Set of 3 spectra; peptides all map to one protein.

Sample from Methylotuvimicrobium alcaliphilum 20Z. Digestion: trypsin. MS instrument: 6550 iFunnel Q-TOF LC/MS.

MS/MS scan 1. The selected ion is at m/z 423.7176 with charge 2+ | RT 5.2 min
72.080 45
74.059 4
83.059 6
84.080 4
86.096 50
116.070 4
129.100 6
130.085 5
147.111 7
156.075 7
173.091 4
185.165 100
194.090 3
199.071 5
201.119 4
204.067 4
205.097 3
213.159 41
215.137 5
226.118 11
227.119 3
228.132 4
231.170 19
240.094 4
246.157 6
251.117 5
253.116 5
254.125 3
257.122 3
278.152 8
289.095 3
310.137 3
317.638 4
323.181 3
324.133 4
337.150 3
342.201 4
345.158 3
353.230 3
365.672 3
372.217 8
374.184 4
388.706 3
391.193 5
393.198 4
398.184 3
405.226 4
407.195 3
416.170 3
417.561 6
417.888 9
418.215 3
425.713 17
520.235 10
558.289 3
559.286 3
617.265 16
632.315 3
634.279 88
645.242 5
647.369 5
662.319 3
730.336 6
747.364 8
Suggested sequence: VINEESR
Probability correct: 90%
Ions assigned: y3 +ESR 391.193 | y4 +E 520.235 | y5 +N 634.279 | y5^2 317.638 | y6 +I 747.364 | y6^2 374.184 | b2 +VI 213.159 | y6-NH3 730.336 | y6-NH3^2 365.672 | a2 185.165 | int IN 228.132 | imm V 72.080 | imm L/I 86.096

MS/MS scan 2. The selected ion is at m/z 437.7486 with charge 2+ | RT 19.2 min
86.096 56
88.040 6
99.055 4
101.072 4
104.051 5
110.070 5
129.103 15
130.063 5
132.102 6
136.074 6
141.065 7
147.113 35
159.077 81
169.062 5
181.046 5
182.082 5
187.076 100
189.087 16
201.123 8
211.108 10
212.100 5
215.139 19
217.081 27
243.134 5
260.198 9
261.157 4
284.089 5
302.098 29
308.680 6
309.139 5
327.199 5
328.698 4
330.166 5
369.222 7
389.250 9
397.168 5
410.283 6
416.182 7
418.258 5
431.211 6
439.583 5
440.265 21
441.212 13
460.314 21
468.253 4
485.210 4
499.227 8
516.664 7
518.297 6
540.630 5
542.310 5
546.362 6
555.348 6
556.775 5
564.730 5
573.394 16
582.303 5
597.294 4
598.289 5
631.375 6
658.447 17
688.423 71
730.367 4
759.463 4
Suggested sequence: DADLSIIK
Probability correct: 90%
Ions assigned: y1 +K 147.113 | y2 +I 260.198 | y4 +SI 460.314 | y5 +L 573.394 | y6 +D 688.423 | y7 +A 759.463 | b3 +DAD 302.098 | y1-H2O 129.103 | b2-H2O 169.062 | b3-H2O 284.089 | b4-H2O 397.168 | b6-H2O 597.294 | a1 88.040 | a2 159.077 | int LS 201.123 | imm L/I 86.096

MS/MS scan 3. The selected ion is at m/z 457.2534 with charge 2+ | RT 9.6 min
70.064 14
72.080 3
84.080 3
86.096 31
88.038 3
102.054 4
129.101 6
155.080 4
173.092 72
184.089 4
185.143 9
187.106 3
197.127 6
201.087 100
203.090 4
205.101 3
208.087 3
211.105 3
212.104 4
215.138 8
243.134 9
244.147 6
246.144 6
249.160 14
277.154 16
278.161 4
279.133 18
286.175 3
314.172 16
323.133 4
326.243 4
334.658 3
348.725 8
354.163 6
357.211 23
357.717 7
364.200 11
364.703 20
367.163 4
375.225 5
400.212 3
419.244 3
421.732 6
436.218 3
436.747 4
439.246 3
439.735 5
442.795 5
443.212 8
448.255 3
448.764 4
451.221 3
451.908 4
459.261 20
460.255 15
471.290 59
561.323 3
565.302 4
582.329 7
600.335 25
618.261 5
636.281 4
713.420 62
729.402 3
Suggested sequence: AEIEPNLK
Probability correct: 95%
Ions assigned: y4 471.290 | y5 +E 600.335 | y6 +I 713.420 | y6^2 357.211 | y7^2 +E 421.732 | b2 +AE 201.087 | b3 +I 314.172 | b4 +E 443.212 | y1-H2O 129.101 | y5-H2O 582.329 | a2 173.092 | a3 286.175 | prec-H2O^2 448.255 | int PN 212.104 | int EI-CO 215.138 | int EI 243.134 | imm P 70.064 | imm K-NH3 84.080 | imm L/I 86.096 | imm E 102.054

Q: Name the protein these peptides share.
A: Ketol-acid reductoisomerase (NADP(+)) (ilvC, G4STI0).

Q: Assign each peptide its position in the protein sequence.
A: DADLSIIK (8-15), AEIEPNLK (91-98), VINEESR (265-271).

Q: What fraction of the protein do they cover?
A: They account for 23 of the protein's 338 residues (7%).